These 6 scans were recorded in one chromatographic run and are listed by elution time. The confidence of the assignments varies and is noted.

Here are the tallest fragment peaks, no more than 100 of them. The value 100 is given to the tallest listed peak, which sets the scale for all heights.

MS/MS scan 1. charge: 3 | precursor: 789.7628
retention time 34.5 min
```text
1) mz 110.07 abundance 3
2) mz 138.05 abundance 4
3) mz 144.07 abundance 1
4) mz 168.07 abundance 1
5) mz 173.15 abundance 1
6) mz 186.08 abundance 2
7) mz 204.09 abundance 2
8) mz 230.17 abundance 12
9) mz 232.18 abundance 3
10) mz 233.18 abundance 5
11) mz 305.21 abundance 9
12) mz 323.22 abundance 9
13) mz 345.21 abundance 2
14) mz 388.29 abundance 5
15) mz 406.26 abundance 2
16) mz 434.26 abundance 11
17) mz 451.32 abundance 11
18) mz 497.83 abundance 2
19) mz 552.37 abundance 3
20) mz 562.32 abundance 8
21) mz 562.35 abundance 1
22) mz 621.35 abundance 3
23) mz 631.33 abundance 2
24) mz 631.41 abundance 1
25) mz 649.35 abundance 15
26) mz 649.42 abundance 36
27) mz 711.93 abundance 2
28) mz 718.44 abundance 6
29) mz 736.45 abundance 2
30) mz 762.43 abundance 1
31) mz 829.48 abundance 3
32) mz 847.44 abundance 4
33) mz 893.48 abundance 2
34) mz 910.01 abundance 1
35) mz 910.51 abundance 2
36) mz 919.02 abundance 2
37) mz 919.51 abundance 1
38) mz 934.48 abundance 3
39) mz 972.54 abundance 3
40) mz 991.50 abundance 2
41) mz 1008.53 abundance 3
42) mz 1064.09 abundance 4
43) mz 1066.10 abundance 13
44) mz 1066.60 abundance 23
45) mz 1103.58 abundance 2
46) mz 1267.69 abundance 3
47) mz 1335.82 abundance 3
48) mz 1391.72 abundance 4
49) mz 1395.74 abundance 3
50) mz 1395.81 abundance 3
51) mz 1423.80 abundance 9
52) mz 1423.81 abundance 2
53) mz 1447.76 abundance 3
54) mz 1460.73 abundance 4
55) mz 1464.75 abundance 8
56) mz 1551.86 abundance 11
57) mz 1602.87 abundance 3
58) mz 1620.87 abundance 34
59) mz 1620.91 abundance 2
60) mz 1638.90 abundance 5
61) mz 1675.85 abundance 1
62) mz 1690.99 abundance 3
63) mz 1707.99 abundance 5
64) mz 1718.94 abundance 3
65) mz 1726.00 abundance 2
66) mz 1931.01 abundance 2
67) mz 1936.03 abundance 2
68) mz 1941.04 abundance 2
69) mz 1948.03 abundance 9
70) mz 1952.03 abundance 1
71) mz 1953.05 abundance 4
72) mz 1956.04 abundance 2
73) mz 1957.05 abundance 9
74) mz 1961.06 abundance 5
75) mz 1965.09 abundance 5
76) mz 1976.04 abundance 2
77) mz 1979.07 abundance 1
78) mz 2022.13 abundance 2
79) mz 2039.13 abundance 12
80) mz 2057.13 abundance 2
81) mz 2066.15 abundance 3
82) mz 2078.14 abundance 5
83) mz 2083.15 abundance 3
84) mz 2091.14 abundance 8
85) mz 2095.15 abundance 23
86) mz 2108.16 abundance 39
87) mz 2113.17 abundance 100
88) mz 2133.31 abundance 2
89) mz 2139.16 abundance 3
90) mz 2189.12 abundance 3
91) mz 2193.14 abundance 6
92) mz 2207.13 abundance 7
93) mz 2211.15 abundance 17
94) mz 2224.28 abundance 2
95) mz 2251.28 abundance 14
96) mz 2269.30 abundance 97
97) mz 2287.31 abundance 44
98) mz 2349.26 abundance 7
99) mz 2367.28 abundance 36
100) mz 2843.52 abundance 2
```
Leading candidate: (+304.21)-EQSPTSGK(+304.21)QS(+79.97)PTK(+304.21)
How sure: 0.95
Formula: C80[13C]21H171N20[15N]6O35P | Organism: Rattus norvegicus
Fragment matches: 305.21 -> whole tag, 406.26 -> a1, 434.26 -> b1, 451.32 -> y1, 552.37 -> y2, 562.32 -> b2, 621.35 -> a3, 631.33 -> b3-18, 631.41 -> y3-18, 649.35 -> b3, 649.42 -> y3, 711.93 -> y8-98(2+), 718.44 -> y4-98, 847.44 -> b5, 934.48 -> b6, 991.50 -> b7, 1335.82 -> y7-98, 1395.81 -> a8, 1423.80 -> b8, 1551.86 -> b9, 1620.87 -> b10-98, 1707.99 -> y11-98, 1718.94 -> y10, 2367.28 -> parent

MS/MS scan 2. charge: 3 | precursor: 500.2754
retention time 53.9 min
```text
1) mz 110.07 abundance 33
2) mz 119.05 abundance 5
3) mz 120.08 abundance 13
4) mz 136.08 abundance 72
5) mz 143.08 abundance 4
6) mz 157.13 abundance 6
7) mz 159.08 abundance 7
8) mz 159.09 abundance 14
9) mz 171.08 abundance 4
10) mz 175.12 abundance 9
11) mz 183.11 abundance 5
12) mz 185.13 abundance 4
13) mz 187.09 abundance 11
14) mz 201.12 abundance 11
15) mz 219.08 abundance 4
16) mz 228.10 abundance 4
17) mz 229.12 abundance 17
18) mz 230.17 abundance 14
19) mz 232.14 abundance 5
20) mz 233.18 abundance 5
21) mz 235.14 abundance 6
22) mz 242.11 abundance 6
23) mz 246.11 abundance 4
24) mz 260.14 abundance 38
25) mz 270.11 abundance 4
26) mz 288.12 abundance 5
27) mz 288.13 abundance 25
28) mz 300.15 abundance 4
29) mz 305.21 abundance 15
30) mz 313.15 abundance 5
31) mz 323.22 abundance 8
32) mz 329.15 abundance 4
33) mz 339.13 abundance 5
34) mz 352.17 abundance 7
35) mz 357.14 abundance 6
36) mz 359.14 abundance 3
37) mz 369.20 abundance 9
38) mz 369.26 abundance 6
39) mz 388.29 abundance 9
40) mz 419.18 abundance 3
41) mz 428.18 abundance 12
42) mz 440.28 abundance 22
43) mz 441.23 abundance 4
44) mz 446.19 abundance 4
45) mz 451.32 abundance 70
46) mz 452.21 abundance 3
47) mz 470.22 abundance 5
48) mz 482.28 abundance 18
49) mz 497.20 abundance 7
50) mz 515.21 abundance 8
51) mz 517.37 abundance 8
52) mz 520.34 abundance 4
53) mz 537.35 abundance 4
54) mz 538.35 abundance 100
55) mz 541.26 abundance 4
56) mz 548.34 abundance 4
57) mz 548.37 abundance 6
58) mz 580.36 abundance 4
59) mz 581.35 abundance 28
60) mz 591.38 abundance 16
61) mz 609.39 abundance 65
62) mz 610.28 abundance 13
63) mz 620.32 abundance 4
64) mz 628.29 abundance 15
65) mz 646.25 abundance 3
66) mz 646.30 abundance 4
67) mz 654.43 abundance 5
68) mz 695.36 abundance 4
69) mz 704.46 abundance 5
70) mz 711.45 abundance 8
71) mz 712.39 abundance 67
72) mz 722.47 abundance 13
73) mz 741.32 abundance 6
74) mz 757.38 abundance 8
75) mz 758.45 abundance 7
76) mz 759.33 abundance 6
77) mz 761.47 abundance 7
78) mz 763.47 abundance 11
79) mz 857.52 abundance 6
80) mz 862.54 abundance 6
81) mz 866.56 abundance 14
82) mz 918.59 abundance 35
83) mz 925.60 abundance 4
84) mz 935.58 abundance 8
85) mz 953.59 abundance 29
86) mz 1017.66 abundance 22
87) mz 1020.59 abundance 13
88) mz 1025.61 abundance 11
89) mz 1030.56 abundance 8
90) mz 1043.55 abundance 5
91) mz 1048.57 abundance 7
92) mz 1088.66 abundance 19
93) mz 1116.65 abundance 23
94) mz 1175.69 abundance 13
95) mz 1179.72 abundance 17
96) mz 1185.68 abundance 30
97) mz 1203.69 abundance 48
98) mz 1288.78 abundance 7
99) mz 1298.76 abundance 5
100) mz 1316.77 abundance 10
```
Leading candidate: IDATSASMLASK(+304.21)
How sure: 0.99
Formula: C57[13C]7H112N14[15N]2O22S | Organism: Rattus norvegicus
Fragment matches: 201.12 -> a2, 228.10 -> internal SAS-18, 229.12 -> b2, 246.11 -> internal SAS, 270.11 -> internal DAT-18, 288.12 -> internal DAT, 300.15 -> b3, 305.21 -> whole tag, 451.32 -> y1, 470.22 -> b5-18, 520.34 -> y2-18, 538.35 -> y2, 541.26 -> b6-18, 591.38 -> y3-18, 609.39 -> y3, 628.29 -> b7-18, 646.30 -> b7, 704.46 -> y4-18, 722.47 -> y4, 759.33 -> b8-18

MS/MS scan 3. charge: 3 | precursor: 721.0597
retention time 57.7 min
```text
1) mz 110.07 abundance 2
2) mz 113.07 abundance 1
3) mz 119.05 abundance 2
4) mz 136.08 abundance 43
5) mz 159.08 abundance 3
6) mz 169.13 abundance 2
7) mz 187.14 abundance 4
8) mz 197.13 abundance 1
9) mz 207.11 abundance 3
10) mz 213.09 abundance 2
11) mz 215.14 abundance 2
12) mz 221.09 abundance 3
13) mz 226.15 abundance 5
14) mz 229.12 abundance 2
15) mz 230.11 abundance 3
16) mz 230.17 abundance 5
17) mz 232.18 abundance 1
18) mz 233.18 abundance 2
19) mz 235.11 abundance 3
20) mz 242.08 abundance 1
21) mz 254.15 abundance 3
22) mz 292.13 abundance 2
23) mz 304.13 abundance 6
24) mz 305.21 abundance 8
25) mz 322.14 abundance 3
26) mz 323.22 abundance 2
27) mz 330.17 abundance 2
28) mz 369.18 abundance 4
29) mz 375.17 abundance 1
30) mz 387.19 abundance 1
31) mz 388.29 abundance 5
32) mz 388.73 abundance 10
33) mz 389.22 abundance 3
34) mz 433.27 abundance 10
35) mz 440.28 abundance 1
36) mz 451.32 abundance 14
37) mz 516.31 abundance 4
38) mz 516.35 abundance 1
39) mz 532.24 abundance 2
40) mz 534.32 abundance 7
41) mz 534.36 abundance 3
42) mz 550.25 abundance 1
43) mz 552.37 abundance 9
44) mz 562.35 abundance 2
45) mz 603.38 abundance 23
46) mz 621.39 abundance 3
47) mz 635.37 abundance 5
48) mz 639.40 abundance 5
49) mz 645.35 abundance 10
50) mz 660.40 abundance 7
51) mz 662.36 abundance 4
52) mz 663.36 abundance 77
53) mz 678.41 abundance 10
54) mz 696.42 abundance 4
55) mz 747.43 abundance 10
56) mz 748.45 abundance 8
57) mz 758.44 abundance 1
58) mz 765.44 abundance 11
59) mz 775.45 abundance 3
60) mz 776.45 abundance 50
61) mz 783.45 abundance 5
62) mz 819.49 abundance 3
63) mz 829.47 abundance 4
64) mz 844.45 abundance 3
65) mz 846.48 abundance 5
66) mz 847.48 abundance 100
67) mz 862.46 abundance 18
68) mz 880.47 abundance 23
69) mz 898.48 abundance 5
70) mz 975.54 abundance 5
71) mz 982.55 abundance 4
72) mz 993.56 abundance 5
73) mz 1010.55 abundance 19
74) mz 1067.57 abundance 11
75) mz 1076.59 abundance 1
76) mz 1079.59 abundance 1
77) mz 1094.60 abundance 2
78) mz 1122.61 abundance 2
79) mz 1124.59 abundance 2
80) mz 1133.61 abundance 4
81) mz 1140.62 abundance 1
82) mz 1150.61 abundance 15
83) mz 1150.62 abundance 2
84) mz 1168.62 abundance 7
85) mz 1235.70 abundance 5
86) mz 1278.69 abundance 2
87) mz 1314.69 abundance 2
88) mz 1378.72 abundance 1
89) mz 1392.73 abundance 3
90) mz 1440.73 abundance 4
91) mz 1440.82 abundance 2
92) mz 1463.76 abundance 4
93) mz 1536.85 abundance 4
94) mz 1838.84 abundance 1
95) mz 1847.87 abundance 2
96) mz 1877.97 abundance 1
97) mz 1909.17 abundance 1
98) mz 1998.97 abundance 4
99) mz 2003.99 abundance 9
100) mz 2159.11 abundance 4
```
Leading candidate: unknown

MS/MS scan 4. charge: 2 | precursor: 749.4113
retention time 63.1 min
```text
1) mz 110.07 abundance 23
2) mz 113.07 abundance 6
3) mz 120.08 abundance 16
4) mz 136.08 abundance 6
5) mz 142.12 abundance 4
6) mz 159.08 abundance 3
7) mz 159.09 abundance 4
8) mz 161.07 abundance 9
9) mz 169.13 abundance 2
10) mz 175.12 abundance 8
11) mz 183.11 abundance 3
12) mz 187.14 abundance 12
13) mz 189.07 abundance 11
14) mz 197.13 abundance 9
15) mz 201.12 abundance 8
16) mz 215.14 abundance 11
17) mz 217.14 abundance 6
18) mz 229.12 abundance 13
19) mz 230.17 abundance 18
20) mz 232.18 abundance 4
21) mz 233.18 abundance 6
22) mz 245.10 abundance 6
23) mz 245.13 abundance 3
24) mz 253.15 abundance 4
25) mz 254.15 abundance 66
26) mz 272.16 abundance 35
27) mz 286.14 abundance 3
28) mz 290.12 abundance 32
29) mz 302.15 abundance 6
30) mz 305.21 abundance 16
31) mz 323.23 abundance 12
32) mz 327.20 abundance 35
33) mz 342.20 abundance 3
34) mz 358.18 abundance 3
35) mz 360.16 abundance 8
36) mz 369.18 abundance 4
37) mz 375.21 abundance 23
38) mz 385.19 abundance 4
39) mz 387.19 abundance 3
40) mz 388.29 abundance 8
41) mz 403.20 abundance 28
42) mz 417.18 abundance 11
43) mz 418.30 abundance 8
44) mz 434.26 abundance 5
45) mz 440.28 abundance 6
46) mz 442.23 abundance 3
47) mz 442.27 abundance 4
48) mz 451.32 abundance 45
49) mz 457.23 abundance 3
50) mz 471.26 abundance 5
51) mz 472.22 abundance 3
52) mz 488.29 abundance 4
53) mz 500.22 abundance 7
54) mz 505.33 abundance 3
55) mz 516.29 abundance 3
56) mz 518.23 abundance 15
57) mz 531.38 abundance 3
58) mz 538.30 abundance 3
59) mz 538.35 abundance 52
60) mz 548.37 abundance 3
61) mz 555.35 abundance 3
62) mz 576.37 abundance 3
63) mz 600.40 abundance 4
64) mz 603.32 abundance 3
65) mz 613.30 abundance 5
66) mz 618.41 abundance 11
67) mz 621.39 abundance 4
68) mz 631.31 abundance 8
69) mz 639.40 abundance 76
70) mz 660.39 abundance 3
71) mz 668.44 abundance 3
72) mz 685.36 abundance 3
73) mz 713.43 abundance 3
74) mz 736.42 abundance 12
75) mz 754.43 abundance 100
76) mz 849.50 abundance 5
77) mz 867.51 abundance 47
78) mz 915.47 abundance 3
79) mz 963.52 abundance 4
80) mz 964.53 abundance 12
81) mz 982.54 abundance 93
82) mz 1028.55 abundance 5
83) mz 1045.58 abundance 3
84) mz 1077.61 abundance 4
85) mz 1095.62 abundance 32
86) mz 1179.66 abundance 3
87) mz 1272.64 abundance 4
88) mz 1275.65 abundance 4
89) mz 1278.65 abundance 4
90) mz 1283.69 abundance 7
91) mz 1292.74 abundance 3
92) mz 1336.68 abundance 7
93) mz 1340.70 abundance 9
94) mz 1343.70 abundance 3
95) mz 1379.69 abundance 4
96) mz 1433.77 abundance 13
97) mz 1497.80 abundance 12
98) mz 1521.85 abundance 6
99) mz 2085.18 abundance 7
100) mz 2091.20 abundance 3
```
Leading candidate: ITGMIDLDTSK(+304.21)
How sure: 0.99
Formula: C58[13C]7H113N13[15N]2O22S | Organism: Rattus norvegicus
Fragment matches: 159.08 -> internal TG, 161.07 -> internal GM-28, 187.14 -> a2, 189.07 -> internal GM, 197.13 -> b2-18, 201.12 -> internal ID-28, 215.14 -> b2, 217.14 -> internal MI-28, 229.12 -> internal ID, 245.13 -> internal MI, 254.15 -> b3-18, 272.16 -> b3, 290.12 -> internal TGM, 302.15 -> internal GMI, 305.21 -> whole tag, 342.20 -> internal IDL, 360.16 -> internal MID, 375.21 -> a4, 385.19 -> b4-18, 403.20 -> b4, 417.18 -> internal GMID, 434.26 -> y5(2+), 451.32 -> y1, 457.23 -> internal IDLD, 488.29 -> a5, 516.29 -> b5, 538.35 -> y2, 603.32 -> a6, 613.30 -> b6-18, 621.39 -> y3-18, 631.31 -> b6, 639.40 -> y3, 736.42 -> y4-18, 754.43 -> y4, 849.50 -> y5-18, 867.51 -> y5, 964.53 -> y6-18, 982.54 -> y6, 1077.61 -> y7-18, 1095.62 -> y7, 1283.69 -> y9

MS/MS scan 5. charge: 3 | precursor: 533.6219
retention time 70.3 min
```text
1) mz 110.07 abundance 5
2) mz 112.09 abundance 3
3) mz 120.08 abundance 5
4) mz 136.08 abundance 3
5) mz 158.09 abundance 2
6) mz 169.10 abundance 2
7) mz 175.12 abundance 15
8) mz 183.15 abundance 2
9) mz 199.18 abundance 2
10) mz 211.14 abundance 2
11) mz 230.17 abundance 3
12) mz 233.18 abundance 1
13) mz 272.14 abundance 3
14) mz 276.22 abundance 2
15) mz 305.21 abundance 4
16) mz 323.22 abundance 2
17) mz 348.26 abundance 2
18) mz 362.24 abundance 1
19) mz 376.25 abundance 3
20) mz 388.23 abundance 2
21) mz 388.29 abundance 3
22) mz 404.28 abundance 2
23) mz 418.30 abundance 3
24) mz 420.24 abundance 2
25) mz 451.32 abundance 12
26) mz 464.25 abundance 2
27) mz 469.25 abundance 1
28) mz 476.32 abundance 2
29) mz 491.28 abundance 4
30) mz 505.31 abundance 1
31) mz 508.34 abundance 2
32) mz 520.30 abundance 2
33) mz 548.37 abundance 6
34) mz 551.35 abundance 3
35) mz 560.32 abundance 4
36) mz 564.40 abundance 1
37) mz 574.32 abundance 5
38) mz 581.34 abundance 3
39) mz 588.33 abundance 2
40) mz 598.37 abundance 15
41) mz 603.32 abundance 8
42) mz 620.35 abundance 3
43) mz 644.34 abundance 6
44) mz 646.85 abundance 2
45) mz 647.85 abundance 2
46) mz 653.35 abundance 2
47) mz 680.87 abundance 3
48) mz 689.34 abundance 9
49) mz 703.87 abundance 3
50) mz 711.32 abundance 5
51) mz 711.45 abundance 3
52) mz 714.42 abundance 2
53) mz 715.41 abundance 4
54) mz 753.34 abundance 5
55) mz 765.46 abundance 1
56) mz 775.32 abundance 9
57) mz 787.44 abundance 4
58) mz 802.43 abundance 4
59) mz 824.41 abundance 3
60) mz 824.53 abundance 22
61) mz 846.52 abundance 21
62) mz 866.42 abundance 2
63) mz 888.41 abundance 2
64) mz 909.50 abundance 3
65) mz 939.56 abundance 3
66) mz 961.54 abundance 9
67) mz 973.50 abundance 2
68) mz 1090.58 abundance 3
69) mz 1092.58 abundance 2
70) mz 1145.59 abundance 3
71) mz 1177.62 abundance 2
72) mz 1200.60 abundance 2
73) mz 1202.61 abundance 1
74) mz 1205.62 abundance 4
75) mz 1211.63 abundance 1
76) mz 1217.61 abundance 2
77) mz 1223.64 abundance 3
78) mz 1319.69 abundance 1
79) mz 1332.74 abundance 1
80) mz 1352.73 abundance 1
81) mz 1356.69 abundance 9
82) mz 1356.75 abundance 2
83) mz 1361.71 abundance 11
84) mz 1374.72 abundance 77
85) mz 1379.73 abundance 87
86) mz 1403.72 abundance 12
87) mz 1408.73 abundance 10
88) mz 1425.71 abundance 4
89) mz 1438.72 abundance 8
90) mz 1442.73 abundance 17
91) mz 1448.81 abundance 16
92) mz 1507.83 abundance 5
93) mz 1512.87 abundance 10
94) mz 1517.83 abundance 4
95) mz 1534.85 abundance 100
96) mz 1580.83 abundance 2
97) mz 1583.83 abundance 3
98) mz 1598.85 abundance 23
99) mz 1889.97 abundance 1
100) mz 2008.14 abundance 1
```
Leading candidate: (+304.21)-GM(+15.99)EDLIPLVNR with a sodium ion in place of a proton (+21.982 Da) (unlocalised)
How sure: 0.40
Fragment matches: 112.09 -> Imm-R-17, 158.09 -> y1-17, 175.12 -> y1, 272.14 -> y2-17, 305.21 -> whole tag, 362.24 -> b1, 388.23 -> y3, 574.32 -> b3-64, 581.34 -> y5-17, 598.37 -> y5, 711.32 -> b4-64, 711.45 -> y6, 775.32 -> b4, 824.41 -> b5-64, 824.53 -> y7, 888.41 -> b5, 961.54 -> y8, 1090.58 -> y9, 1211.63 -> b8, 1598.85 -> parent

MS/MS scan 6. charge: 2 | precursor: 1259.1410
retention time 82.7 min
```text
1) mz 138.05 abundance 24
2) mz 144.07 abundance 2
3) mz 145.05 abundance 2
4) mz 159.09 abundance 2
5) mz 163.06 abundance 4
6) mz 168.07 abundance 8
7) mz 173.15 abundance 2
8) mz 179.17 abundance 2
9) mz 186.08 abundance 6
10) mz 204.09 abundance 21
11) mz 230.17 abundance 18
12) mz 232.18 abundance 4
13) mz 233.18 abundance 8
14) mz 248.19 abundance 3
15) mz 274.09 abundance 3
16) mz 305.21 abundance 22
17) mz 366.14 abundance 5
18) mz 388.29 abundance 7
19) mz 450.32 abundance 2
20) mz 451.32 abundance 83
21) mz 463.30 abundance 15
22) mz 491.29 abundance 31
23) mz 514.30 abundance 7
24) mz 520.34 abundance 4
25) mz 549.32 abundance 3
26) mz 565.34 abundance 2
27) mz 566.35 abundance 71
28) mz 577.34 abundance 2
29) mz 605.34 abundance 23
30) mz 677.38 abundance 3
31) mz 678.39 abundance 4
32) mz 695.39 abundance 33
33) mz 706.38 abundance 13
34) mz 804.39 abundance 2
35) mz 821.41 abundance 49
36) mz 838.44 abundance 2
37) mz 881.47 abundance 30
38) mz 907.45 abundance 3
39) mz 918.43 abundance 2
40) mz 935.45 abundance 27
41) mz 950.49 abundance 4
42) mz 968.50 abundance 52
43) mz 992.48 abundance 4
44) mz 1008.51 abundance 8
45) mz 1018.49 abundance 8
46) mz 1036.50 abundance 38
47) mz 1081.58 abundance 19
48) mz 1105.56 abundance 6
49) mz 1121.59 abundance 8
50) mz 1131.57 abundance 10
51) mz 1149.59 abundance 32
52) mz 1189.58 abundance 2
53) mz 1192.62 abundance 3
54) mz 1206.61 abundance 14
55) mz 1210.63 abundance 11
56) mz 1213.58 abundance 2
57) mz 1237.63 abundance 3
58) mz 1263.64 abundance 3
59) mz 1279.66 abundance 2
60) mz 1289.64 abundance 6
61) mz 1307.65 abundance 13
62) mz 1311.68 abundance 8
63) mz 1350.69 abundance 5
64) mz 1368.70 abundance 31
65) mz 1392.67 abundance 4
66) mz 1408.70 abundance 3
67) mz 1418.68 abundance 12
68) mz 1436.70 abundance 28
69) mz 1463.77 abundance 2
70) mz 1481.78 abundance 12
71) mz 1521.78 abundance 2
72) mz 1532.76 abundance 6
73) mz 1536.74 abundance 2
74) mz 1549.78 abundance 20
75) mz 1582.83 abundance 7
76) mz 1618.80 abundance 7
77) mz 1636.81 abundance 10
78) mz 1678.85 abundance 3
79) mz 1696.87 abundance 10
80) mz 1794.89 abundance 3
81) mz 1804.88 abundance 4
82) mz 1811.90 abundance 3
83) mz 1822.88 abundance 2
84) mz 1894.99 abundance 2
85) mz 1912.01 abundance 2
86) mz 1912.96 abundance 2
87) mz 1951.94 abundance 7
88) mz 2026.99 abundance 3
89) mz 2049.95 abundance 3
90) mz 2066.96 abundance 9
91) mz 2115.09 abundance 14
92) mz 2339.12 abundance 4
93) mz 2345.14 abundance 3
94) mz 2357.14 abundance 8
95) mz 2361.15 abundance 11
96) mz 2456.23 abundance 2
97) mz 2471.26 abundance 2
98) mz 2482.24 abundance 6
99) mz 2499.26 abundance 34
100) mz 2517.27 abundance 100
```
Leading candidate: (+304.21)-WNTDNTLGTEISWEN(+0.98)K(+304.21)
How sure: 0.99
Formula: C99[13C]14H171N23[15N]4O37 | Organism: Rattus norvegicus
Fragment matches: 159.09 -> Imm-W, 305.21 -> whole tag, 451.32 -> y1, 463.30 -> a1, 491.29 -> b1, 549.32 -> y2-17, 566.35 -> y2, 577.34 -> a2, 605.34 -> b2, 677.38 -> y3-18, 678.39 -> a3, 695.39 -> y3, 706.38 -> b3, 804.39 -> b4-17, 821.41 -> b4, 881.47 -> y4, 907.45 -> a5, 918.43 -> b5-17, 935.45 -> b5, 950.49 -> y5-18, 968.50 -> y5, 1008.51 -> a6, 1018.49 -> b6-18, 1036.50 -> b6, 1081.58 -> y6, 1121.59 -> a7, 1131.57 -> b7-18, 1149.59 -> b7, 1189.58 -> b8-17, 1192.62 -> y7-18, 1206.61 -> b8, 1210.63 -> y7, 1279.66 -> a9, 1289.64 -> b9-18, 1307.65 -> b9, 1311.68 -> y8, 1350.69 -> y9-18, 1368.70 -> y9, 1408.70 -> a10, 1418.68 -> b10-18, 1436.70 -> b10, 1463.77 -> y10-18, 1481.78 -> y10, 1521.78 -> a11, 1532.76 -> b11-17, 1549.78 -> b11, 1582.83 -> y11, 1618.80 -> b12-18, 1636.81 -> b12, 1678.85 -> y12-18, 1696.87 -> y12, 1794.89 -> a13, 1804.88 -> b13-18, 1811.90 -> y13, 1822.88 -> b13, 1912.96 -> y14, 1951.94 -> b14, 2026.99 -> y15, 2049.95 -> b15-17, 2066.96 -> b15, 2517.27 -> parent

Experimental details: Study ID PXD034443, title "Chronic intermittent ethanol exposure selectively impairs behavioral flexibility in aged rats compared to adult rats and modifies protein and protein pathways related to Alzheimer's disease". The origin of the sample is Rattus norvegicus. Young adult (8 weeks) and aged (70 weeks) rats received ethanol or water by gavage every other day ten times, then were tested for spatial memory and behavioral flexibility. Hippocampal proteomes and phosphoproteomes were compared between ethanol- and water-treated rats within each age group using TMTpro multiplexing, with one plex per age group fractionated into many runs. Sample details: material: hippocampus; time: young adult (8 weeks old at start); tmt mix: ethanol gavage and water gavage rats; fraction: 22. enzyme=trypsin. Source instrument: Q Exactive HF.